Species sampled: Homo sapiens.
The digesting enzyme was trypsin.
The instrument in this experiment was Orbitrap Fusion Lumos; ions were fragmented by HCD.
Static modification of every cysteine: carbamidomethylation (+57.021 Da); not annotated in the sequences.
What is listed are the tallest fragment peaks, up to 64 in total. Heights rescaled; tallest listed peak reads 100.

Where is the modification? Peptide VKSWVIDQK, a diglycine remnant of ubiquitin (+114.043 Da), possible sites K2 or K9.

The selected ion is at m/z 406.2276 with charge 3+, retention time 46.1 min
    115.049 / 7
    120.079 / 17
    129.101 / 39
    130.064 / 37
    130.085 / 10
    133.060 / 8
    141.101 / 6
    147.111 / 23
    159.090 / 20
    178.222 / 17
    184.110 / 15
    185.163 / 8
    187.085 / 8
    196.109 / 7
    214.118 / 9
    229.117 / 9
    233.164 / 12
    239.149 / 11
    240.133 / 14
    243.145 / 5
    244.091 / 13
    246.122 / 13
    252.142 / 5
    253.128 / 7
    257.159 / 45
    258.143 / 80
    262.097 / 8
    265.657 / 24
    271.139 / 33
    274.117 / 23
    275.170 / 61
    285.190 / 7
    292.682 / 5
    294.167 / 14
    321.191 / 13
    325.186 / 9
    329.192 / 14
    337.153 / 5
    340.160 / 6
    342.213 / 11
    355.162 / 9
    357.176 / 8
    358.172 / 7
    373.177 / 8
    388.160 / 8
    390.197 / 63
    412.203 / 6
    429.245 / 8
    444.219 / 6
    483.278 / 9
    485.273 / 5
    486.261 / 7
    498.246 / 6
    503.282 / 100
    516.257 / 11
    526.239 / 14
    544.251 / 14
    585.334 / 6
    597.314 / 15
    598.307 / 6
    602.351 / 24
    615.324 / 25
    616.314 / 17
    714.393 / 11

Modified at K2: VK[+114.0429]SWVIDQK. Putting the modification on K2 matches y2 at 275.170, y3 at 390.197 and y4 at 503.282; putting it on K9 does not.

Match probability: 0.99
Peak annotations: 147.111 = y1, 275.170 = y2, 390.197 = y3, 503.282 = y4, 252.142 = y4^2, 602.351 = y5, 342.213 = b2, 429.245 = b3, 615.324 = b4, 714.393 = b5, 129.101 = y1-H2O, 130.085 = y1-NH3, 257.159 = y2-H2O, 258.143 = y2-NH3, 485.273 = y4-H2O, 325.186 = b2-NH3, 597.314 = b4-H2O, 229.117 = internal ID, 244.091 = internal DQ, 246.122 = internal SW-CO, 274.117 = internal SW, 357.176 = internal IDQ, 498.246 = internal K[+114.0429]SW-H2O, 516.257 = internal K[+114.0429]SW, 159.090 = immonium W